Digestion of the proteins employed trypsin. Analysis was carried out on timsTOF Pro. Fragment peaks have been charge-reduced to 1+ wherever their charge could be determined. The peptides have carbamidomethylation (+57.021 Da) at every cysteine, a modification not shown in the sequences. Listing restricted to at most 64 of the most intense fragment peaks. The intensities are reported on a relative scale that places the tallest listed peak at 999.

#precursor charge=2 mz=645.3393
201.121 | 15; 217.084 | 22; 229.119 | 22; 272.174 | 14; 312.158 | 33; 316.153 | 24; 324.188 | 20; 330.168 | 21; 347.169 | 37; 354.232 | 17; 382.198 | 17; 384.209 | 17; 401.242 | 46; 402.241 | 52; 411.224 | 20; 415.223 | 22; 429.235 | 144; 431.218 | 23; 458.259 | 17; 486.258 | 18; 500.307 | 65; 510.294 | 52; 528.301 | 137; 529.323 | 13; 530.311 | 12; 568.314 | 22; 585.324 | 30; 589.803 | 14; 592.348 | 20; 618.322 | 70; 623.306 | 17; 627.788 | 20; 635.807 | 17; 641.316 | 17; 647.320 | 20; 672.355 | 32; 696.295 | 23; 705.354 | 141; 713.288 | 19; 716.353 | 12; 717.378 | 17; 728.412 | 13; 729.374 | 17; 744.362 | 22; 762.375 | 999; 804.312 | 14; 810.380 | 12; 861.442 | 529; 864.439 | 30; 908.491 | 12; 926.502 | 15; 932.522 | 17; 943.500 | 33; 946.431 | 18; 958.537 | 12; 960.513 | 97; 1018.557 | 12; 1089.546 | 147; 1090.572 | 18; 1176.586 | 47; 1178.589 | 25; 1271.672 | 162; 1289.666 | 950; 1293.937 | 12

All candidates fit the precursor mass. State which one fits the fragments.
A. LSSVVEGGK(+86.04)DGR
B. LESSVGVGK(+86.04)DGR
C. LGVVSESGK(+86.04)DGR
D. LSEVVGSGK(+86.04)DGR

The answer is D. b and y ions matched in the spectrum: 8 for A, 9 for B, 8 for C and 17 for D.

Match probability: 90%
Explained peaks: [(762.375, "y7+"), (1289.666, "parent+"), (861.442, "y8+"), (1089.546, "y10+"), (429.235, "b4+"), (705.354, "y6+"), (528.301, "b5+"), (960.513, "y9+"), (618.322, "y5+"), (500.307, "a5+"), (510.294, "b5-H2O+"), (1176.586, "y11+"), (401.242, "a4+"), (347.169, "y3+"), (312.158, "b3-H2O+"), (943.500, "b9+"), (672.355, "b7+"), (585.324, "b6+"), (431.218, "y8++"), (229.119, "int EV"), (744.362, "y7-H2O+"), (330.168, "b3+"), (411.224, "b4-H2O+"), (729.374, "b8+"), (201.121, "b2+")]